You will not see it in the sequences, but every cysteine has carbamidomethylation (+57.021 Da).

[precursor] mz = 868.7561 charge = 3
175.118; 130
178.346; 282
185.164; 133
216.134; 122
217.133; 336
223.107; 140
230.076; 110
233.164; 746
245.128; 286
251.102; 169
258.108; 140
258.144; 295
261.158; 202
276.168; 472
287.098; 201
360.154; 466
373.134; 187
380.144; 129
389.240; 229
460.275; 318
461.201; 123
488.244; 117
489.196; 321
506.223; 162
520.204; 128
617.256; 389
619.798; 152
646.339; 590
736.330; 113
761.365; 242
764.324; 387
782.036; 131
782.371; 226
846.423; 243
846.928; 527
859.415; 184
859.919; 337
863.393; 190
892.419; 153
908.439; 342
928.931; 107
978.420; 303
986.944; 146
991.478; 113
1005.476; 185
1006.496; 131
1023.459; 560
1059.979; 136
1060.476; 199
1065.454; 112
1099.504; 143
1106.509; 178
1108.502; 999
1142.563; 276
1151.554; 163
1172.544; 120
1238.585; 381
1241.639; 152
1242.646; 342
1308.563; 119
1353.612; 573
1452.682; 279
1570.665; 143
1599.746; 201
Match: LFKPFDEQFVDSKDFDGEALEK
Reliability: 0.99
Lower-ranked matches: none in contention
Calculated monoisotopic mass: 2603.2431 Da | Error: +1.3 ppm | Matched intensity: 66% | Backbone bonds with an ion: 14 of 21 | Neutral mass: 2603.246 Da
Identified fragments:
m/z 216.134: int(SK)
m/z 217.133: int(PF-28)
m/z 233.164: a2
m/z 245.128: int(PF)
m/z 258.108: int(EQ)
m/z 258.144: y2-18
m/z 261.158: b2
m/z 276.168: int(FK)
m/z 360.154: int(PFD)
m/z 373.134: int(DEQ)
m/z 389.240: y3
m/z 460.275: y4
m/z 489.196: int(PFDE)
m/z 506.223: int(KDFD)
m/z 520.204: int(FDEQ)
m/z 617.256: int(PFDEQ)
m/z 619.798: y11^2+
m/z 646.339: y6
m/z 761.365: y7
m/z 764.324: int(PFDEQF)
m/z 782.036: y20^3+
m/z 782.371: y20^3+ isotope
m/z 908.439: y8
m/z 928.931: y16^2+
m/z 1023.459: y9
m/z 1059.979: y18^2+
m/z 1060.476: y18^2+ isotope
m/z 1099.504: b19-18^2+
m/z 1108.502: b19^2+
m/z 1151.554: y10
m/z 1172.544: y20^2+
m/z 1238.585: y11
m/z 1353.612: y12
m/z 1452.682: y13
m/z 1599.746: y14

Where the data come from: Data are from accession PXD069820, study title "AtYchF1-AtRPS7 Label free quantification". Derived from Arabidopsis thaliana. Label-free proteomics of Arabidopsis seedlings overexpressing AtYchF1 or AtRPS7 in their respective knockdown mutant backgrounds. Lines expressing interaction-deficient mutant forms are included to assess the functional significance of the YchF1–RPS7 interaction, with Columbia wild type as a control. Experimental condition: material: whole seedlings; time: 11 days old. The protease used was trypsin. For these measurements the instrument was Orbitrap Fusion Lumos and fragmentation was done by HCD.